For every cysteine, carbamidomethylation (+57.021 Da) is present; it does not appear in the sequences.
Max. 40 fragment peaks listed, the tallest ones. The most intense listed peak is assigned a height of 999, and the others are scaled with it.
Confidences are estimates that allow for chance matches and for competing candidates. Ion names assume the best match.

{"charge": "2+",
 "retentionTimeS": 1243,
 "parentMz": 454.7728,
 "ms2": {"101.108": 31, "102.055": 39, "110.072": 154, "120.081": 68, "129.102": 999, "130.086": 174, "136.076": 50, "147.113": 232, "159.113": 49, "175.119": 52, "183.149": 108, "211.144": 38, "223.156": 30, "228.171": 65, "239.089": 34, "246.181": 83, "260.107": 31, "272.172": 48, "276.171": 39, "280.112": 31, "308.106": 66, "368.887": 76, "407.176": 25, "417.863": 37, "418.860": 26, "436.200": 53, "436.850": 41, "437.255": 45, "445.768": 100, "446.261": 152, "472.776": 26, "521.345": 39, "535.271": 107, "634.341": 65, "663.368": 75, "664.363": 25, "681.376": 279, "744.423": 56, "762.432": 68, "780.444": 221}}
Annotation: 101.108 [a1]; 120.081 [F immonium]; 129.102 [y1-H2O]; 130.086 [y1-NH3]; 147.113 [y1]; 211.144 [b2-NH3]; 228.171 [b2]; 246.181 [y2]; 260.107 [int. VC]; 276.171 [int. FK]; 280.112 [int. CF-CO]; 308.106 [int. CF]; 407.176 [int. VCF]; 436.200 [int. CFK]; 445.768 [p-H2O^2]; 446.261 [p-NH3^2]; 521.345 [y4]; 535.271 [b4]; 663.368 [b5]; 681.376 [y5]; 744.423 [b6-H2O]; 762.432 [b6]; 780.444 [y6]
Call: KVCFKVK (0.99)
Modifications: only the fixed ones; Theoretical neutral mass: 907.5313 Da; Precursor error: -0.3 ppm; Explained intensity: 77%; Taxon: Homo sapiens; Measured neutral mass: 907.531 Da; Residues whose order the peaks leave open: none

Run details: Organism of origin: Homo sapiens. Sample conditions: strain: K562; material: cytoplasmic fraction; extract: total protein; method: nanoLC-MS/MS Q Exactive Plus, data-dependent. Digested with trypsin. Fragmentation used: HCD.